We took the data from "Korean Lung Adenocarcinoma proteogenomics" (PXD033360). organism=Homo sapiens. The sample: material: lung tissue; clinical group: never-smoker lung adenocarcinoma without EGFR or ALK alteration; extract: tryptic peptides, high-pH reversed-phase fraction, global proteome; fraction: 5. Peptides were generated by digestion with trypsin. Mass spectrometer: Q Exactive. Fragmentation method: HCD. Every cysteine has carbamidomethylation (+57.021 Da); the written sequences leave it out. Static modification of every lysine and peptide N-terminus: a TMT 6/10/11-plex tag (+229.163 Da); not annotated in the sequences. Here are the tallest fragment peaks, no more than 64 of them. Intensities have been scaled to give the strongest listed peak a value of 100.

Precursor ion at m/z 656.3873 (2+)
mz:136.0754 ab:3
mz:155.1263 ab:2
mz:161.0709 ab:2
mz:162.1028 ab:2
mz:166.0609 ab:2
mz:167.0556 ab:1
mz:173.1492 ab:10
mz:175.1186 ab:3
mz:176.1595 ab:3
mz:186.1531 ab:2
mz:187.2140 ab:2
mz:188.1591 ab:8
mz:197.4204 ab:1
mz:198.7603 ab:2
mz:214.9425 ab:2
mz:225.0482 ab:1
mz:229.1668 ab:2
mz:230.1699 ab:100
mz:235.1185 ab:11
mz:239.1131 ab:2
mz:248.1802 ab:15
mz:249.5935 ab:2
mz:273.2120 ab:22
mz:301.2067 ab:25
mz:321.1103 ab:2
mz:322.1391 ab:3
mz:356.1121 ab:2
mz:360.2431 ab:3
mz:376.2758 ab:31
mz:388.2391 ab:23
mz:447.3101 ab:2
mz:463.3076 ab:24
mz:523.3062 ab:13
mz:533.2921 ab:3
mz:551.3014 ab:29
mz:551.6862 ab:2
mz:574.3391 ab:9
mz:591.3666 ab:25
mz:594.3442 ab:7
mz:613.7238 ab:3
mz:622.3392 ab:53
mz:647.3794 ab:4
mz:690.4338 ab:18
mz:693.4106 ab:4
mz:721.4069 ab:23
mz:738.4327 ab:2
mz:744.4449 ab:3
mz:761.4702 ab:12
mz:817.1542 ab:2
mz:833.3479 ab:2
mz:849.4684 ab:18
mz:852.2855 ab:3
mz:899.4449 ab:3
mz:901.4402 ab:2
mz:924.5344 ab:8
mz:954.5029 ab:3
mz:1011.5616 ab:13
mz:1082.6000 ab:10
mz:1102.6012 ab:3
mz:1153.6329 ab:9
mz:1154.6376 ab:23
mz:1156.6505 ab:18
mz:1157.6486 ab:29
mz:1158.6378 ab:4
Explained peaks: y1 376.2758; y2 463.3076; y3 591.3666; y4 690.4338; y5 761.4702; y6 924.5344; y7 1011.5616; b1 301.2067; b2 388.2391; b3 551.3014; b4 622.3392; b5 721.4069; b6 849.4684; y3-NH3 574.3391; y5-NH3 744.4449; b3-H2O 533.2921; a1 273.2120; a2 360.2431; a3 523.3062; a4 594.3442; a5 693.4106; p-H2O²⁺ 647.3794; internal SYA 322.1391; Y immonium 136.0754; whole tag 230.1699
Plausible peptides:
#1 ASYAVQSK 0.99
Modifications: only the fixed ones; Molecular formula: C53[13C]8H100N12[15N]2O17; Calculated mass: 1310.7600 Da; Precursor mass error: +0.0 ppm; Cleavages seen: 7 of 7; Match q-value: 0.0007; Species: Homo sapiens; Neutral mass: 1310.760 Da; Residues the ladder does not order: none